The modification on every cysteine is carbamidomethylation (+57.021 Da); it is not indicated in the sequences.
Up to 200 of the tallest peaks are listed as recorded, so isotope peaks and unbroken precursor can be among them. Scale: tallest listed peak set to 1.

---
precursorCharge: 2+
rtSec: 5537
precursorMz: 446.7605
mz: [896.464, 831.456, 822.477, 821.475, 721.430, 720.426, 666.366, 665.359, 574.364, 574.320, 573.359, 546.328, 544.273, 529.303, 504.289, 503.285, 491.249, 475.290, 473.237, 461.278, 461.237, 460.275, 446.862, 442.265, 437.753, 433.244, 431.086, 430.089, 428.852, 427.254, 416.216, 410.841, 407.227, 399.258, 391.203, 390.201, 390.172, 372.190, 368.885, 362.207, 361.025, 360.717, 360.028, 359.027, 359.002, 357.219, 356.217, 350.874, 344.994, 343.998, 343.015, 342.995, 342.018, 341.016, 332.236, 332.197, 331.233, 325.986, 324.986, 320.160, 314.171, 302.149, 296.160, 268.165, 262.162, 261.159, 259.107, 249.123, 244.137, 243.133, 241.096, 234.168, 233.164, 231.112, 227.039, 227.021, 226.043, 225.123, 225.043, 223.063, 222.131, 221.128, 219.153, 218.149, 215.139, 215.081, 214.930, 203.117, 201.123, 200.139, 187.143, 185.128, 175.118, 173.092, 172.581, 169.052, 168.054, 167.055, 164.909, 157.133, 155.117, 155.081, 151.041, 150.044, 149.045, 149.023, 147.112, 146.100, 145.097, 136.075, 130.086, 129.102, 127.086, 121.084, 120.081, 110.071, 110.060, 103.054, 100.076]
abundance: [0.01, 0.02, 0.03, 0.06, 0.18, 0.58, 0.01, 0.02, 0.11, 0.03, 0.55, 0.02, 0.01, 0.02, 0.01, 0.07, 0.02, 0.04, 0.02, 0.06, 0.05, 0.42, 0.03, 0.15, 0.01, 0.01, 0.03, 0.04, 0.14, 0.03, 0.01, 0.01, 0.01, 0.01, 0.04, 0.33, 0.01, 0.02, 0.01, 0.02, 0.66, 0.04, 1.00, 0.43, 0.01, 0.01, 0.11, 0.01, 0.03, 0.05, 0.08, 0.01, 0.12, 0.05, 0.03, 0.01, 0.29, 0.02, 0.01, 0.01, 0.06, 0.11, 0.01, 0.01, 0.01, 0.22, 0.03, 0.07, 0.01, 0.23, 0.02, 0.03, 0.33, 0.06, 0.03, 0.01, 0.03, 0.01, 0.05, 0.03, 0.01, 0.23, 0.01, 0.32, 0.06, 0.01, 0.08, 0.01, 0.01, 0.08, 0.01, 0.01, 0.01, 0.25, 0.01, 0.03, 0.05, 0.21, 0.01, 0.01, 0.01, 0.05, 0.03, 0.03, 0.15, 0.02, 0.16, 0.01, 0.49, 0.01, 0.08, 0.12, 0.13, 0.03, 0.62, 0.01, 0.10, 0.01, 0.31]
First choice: ATFIELAK (confidence 0.99)
Molecular formula: C42H69N9O12; Calculated mass: 891.5066 Da; Mass error: -0.1 ppm; Backbone bonds with an ion: 7 of 7; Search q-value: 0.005; Neutral mass: 891.506 Da
Marked peaks: 120.081 [Imm-F], 121.084 [Imm-F+i], 129.102 [y1-18], 130.086 [y1-17], 145.097 [a2], 146.100 [a2+i], 147.112 [y1], 155.081 [b2-18], 173.092 [b2], 200.139 [y2-18], 201.123 [y2-17], 218.149 [y2], 219.153 [y2+i], 296.160 [ELA-18 internal], 302.149 [b3-18], 314.171 [ELA internal], 320.160 [b3], 331.233 [y3], 332.236 [y3+i], 356.217 [IEL internal], 357.219 [IEL internal+i], 360.717 [y6^2], 362.207 [TFI internal], 372.190 [FIE-18 internal], 390.201 [FIE internal], 391.203 [FIE internal+i], 427.254 [IELA internal], 433.244 [b4], 437.753 [precursor-18^2], 442.265 [y4-18], 460.275 [y4], 461.278 [y4+i], 491.249 [TFIE internal], 503.285 [FIEL internal], 504.289 [FIEL internal+i], 544.273 [b5-18], 573.359 [y5], 574.364 [y5+i], 720.426 [y6], 721.430 [y6+i], 821.475 [y7], 822.477 [y7+i]

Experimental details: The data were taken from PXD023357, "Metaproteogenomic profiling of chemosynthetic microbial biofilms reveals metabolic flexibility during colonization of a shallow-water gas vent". Conditions of this sample: organism: microbial mat metagenome (Epsilon- and Gammaproteobacteria); material: filamentous microbial biofilm; setting: shallow-water marine gas vent, about 3 m depth; extract: total protein, Laemmli buffer and urea, in-gel trypsin digest; method: label-free nanoLC-MS/MS, C18, Q Exactive HF, data-dependent acquisition. The protease used was trypsin.